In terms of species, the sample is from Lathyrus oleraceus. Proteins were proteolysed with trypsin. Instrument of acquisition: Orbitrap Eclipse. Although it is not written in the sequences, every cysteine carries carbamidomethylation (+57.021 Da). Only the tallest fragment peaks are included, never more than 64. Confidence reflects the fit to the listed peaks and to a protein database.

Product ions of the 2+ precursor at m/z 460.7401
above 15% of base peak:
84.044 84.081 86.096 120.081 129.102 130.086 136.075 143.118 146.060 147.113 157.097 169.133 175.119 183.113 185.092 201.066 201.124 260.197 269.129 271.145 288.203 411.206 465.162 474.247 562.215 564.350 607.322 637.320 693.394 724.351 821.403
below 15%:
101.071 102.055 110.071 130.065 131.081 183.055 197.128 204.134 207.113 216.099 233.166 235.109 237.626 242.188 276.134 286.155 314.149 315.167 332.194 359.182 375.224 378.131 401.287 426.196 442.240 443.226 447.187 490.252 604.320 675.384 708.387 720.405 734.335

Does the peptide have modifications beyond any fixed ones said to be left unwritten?
Nope.

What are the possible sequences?
VPSFDDLK
ID confidence: 99%

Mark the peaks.
* 724.351 = y6+
* 411.206 = y7++
* 260.197 = y2+
* 562.215 = PSFDD internal
* 120.081 = immonium F
* 129.102 = y1-H2O+
* 86.096 = immonium L/I
* 147.113 = y1+
* 821.403 = y7+
* 84.081 = immonium K-NH3
* 637.320 = y5+
* 130.086 = y1-NH3+
* 465.162 = SFDD internal
* 157.097 = PS-CO internal
* 169.133 = a2+
* 185.092 = PS internal
* 490.252 = y4+
* 207.113 = SF-CO internal
* 375.224 = y3+
* 447.187 = PSFD internal
* 197.128 = b2+
* 235.109 = SF internal
* 378.131 = FDD internal
* 242.188 = y2-H2O+

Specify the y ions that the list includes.
y1, y2, y3, y4, y5, y6 and y7.